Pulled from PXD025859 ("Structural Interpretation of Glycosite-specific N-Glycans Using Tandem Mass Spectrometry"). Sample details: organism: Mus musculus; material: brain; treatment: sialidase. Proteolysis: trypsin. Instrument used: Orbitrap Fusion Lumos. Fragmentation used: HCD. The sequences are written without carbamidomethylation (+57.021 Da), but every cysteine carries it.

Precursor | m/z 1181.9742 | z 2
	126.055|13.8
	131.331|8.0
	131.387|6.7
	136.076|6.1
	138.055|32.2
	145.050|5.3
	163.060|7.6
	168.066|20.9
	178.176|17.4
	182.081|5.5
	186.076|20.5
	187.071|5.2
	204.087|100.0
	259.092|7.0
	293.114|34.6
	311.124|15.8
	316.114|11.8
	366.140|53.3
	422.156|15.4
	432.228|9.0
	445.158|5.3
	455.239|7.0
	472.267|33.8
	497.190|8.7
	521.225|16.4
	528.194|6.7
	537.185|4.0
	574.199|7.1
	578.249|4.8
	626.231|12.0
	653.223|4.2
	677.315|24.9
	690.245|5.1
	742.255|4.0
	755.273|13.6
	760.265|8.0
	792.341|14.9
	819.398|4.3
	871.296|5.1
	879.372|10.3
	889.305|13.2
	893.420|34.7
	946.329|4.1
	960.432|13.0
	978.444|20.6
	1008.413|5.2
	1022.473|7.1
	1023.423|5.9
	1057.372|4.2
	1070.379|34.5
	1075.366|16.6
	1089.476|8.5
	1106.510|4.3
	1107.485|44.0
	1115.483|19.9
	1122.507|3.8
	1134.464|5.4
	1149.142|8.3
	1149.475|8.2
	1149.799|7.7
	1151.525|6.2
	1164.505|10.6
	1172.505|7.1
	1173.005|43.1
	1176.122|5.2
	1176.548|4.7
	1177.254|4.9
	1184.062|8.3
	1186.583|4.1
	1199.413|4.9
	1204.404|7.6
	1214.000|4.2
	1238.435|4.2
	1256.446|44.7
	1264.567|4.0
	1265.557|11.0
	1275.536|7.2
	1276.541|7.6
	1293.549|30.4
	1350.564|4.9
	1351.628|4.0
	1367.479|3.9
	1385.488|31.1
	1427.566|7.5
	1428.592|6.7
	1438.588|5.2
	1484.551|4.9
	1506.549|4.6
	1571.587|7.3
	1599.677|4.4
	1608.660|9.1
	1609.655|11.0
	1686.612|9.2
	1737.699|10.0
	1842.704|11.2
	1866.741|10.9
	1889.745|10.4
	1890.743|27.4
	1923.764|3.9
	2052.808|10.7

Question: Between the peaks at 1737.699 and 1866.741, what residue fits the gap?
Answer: Observed 129.042, residue mass 129.043, matched to glutamate (E).

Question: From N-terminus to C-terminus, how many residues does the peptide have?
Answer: The peptide is 21 residues long.

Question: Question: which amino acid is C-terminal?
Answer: Tyrosine (Y).

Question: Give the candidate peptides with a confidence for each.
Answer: DYEEVAVDSVEGEGEEEGEEY
Probability: 0.95

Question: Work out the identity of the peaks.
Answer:
182.081 → y1
311.124 → y2
497.190 → y4
626.231 → y5
755.273 → y6
1070.379 → y9
1256.446 → y11
537.185 → b4
1008.413 → b9
1107.485 → b10
1293.549 → b12
1608.660 → b15
1737.699 → b16
1866.741 → b17
1923.764 → b18
2052.808 → b19
293.114 → y2-H2O
422.156 → y3-H2O
1238.435 → y11-H2O
1089.476 → b10-H2O
1275.536 → b12-H2O
1265.557 → a12
316.114 → EGE internal
445.158 → EGEE internal
521.225 → YEEV internal
136.076 → imm. Y
1276.541 → b12-H2O iso1
1609.655 → b15 iso1

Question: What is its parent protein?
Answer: Tubulin alpha chain (LOC782966, A0A3Q1LUJ2, Bos taurus), residues 431 to 451.

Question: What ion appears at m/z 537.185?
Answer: The annotation at m/z 537.185 is b4, which stands for the first 4 residues (DYEE), charge 1+.

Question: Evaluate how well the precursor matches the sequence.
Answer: The calculated value is m/z 1181.9639, and the resulting error is +8.7 ppm.